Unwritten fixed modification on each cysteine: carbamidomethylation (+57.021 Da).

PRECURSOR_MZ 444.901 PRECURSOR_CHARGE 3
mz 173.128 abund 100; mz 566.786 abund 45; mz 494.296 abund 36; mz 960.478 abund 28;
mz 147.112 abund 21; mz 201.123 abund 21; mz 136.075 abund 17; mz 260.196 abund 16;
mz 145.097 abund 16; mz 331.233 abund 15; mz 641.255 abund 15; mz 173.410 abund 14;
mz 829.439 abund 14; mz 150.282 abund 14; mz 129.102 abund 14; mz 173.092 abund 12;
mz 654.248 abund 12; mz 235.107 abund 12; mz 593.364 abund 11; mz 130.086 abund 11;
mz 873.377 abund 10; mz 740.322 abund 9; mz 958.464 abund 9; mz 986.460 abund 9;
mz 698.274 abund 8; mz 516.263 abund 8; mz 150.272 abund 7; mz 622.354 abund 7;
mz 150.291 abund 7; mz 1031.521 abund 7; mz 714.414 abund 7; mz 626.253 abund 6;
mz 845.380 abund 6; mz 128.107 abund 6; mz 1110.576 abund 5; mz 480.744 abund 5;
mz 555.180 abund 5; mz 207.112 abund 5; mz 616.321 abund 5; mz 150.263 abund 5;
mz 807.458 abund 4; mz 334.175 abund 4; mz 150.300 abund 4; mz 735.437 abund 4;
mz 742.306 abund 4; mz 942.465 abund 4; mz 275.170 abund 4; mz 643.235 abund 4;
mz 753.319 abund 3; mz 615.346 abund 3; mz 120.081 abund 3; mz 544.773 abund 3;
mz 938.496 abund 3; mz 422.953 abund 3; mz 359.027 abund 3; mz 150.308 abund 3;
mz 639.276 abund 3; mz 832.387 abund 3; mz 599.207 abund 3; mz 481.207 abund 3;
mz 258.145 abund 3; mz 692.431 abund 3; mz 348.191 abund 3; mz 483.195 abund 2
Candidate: TVTAMDVVYALK + a sodium ion in place of a proton (+21.982 Da) (site open)
Assignment confidence: 0.90
Taxon: Homo sapiens
Identified fragments: 129.102 y1-H2O | 130.086 y1-NH3 | 136.075 Imm-Y | 145.097 int. TA-CO | 147.112 y1 | 173.092 int. TA | 173.128 a2 | 201.123 b2 | 207.112 int. YA-CO | 235.107 int. YA | 260.196 y2 | 331.233 y3 | 334.175 int. VYA | 348.191 int. YAL | 480.744 y8 2+ | 494.296 y4 | 516.263 y9 2+ | 566.786 y10 2+ | 593.364 y5 | 616.321 y11 2+ | 641.255 b6 | 692.431 y6 | 740.322 b7 | 829.439 y7 | 942.465 y8-H2O | 960.478 y8 | 1031.521 y9

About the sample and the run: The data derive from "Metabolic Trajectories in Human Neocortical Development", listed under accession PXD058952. The sample is from Homo sapiens. The proteins had been digested by trypsin. Fragmentation was carried out by HCD, with Orbitrap Fusion as the instrument.